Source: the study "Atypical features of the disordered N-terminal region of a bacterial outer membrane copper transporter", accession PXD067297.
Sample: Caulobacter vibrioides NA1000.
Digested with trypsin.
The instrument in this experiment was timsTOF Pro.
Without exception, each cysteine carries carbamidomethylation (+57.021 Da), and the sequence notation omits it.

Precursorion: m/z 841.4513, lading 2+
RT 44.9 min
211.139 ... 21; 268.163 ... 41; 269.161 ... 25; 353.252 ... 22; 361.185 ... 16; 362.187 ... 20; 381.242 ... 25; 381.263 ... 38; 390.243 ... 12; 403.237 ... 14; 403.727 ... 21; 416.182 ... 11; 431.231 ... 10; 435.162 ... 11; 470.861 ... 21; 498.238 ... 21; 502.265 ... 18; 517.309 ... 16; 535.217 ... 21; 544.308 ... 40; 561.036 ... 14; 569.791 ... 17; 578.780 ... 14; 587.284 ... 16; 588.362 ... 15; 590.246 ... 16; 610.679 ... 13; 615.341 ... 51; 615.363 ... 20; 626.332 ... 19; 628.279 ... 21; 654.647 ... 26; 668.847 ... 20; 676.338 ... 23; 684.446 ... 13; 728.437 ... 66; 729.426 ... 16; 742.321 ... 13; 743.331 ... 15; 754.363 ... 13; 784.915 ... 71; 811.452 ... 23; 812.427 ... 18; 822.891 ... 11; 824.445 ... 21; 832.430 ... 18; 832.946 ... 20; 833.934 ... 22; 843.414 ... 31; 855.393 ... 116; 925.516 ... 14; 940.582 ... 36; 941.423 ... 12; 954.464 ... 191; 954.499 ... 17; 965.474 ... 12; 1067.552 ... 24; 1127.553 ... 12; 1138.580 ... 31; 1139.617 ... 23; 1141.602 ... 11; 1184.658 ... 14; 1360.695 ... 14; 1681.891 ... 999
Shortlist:
1. LPGLYAIVLDEHGER | 99%
PTMs: none
Chemical formula: C76H120N20O23
Calculated monoisotopic mass: 1680.8835 Da
Precursor mass error: +2.7 ppm
Intensity explained: 71%
Bond coverage: 10 of 14
Source protein: 2-dehydro-3-deoxygluconokinase (CCNA_01110, A0A0H3C5K3)
Protein positions: 85-99
Precursor neutral mass: 1680.888 Da
Explained peaks:
b3: 268.163
a4: 353.252
y3: 361.185
b4: 381.242
internal PGLY: 431.231
y4: 498.238
internal PGLYA: 502.265
b5: 544.308
y10(2+): 569.791
b6: 615.341
b7: 728.437
y6: 742.321
y14(2+): 784.915
precursor-H2O(2+): 832.430
precursor-NH3(2+): 832.946
y7: 855.393
b9: 940.582
y8: 954.464
y9: 1067.552
y10: 1138.580
b11: 1184.658
precursor: 1681.891